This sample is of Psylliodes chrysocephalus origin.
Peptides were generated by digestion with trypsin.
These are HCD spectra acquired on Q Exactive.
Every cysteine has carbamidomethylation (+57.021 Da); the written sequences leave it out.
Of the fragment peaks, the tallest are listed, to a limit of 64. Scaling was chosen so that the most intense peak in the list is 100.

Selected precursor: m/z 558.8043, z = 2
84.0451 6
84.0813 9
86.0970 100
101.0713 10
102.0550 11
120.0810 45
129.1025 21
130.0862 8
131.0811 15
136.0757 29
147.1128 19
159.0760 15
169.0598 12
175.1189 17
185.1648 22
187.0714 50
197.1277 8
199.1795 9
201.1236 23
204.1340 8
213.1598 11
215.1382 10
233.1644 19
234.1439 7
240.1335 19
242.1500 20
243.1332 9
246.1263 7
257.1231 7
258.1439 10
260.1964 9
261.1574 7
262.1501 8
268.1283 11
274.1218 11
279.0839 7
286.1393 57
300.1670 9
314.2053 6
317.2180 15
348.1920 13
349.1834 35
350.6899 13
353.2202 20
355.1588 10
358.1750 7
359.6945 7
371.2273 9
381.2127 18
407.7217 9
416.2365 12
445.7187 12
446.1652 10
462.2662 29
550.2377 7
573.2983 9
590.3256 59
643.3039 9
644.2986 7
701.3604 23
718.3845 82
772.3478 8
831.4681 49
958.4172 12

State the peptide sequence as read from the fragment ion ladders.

Since the precursor at m/z 558.8043 has charge 2+, its neutral mass is 1115.594 Da.

The y series is read from the C-terminus and starts from water plus a proton (19.018):
y1 175.1189: +156.1011 = R
y2 262.1501: +87.0312 = S
y3 349.1834: +87.0333 = S
y4 462.2662: +113.0828 = L/I
y5 590.3256: +128.0594 = Q
y6 718.3845: +128.0589 = Q
y7 831.4681: +113.0836 = L/I
Last y ion to MH+: 285.13 = perhaps E + R, or V + W (order unknown)

b ions read from the N-terminal end; the starting point is a proton (1.007):
b 187.0714: +186.0641 = perhaps W, or A + D, or E + G (order unknown)
b 286.1393: +99.0679 = V

Sequence with mass gaps: [186.0641]VLQQLSSR. L is written for L/I.

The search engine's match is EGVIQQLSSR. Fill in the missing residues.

186.0641: EG, 186.064 by calculation
The peptide's calculated mass is 1115.593 Da.

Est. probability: 99%
Labelled peaks: 84.0451 -> E-H2O immonium | 86.0970 -> L/I immonium | 101.0713 -> Q immonium | 102.0550 -> a1 | 159.0760 -> a2 | 169.0598 -> b2-H2O | 175.1189 -> y1 | 185.1648 -> internal VI-CO | 187.0714 -> b2 | 201.1236 -> internal LS | 213.1598 -> internal VI | 242.1500 -> internal IQ | 257.1231 -> internal QQ | 258.1439 -> a3 | 262.1501 -> y2 | 268.1283 -> b3-H2O | 286.1393 -> b3 | 349.1834 -> y3 | 350.6899 -> y6-H2O^2 | 359.6945 -> y6^2 | 381.2127 -> b4-H2O | 407.7217 -> y7-NH3^2 | 416.2365 -> y7^2 | 462.2662 -> y4 | 573.2983 -> y5-NH3 | 590.3256 -> y5 | 701.3604 -> y6-NH3 | 718.3845 -> y6 | 831.4681 -> y7